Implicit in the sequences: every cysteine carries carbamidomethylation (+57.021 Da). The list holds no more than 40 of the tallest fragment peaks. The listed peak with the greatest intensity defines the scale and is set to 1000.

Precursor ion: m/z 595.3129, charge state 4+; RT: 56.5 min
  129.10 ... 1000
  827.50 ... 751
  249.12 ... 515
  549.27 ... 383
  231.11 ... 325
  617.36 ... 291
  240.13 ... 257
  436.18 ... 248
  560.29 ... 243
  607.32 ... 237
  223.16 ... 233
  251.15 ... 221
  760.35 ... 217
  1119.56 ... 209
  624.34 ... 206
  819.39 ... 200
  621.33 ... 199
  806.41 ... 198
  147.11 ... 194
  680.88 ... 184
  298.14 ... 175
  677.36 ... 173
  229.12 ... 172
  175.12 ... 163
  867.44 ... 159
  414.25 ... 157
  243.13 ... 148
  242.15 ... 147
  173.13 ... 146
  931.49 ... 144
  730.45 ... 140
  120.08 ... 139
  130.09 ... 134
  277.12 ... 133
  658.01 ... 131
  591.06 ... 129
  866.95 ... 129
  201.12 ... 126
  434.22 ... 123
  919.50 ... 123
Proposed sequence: EFLQKEQDLKAEIEKLCEK
ID confidence: very strong
Mods: only the fixed ones
Elemental formula: C104H172N26O35S
Calculated monoisotopic mass: 2377.2199 Da
Matched intensity: 51%
Bond coverage: 11 of 18
Source protein: RING finger protein 214 (RNF214, Q8ND24)
Protein positions: 299-317
Organism: Homo sapiens
Neutral mass: 2377.222 Da
Residues the ladder does not order: E1-F2, L3-K5, E6-D8, A11-E12, C17-E18
Assignments: y1-H2O at 129.10, a2 at 249.12, y4 at 549.27, y3 at 436.18, y9(2+) at 560.29, y9 at 1119.56, y10(2+) at 624.34, b10-H2O(2+) at 621.33, y6 at 806.41, y1 at 147.11, y11(2+) at 680.88, y5 at 677.36, y14(2+) 13C at 867.44, F immonium at 120.08, y1-NH3 at 130.09, b2 at 277.12, prec-NH3(4+) at 591.06, y14(2+) at 866.95, y7 at 919.50

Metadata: The sample material stems from Homo sapiens. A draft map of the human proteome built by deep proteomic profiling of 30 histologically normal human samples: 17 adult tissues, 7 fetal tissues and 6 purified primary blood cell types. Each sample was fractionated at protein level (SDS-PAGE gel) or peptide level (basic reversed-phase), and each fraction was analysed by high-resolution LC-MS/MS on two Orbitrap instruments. Digestion was done with trypsin. Fragmentation by HCD.